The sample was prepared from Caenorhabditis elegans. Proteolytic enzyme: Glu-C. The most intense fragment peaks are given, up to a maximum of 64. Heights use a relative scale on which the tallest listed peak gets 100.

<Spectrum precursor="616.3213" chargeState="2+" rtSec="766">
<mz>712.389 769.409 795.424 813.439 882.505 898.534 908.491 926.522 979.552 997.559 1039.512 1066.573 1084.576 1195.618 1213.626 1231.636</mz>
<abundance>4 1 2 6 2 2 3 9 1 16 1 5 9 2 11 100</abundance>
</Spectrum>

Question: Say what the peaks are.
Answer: 712.389 (b6), 795.424 (b7-H2O), 813.439 (b7), 926.522 (b8), 979.552 (b9-H2O), 997.559 (b9), 1066.573 (b10-H2O)

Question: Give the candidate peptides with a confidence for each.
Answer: FAIRSHTLASE - confident, 99%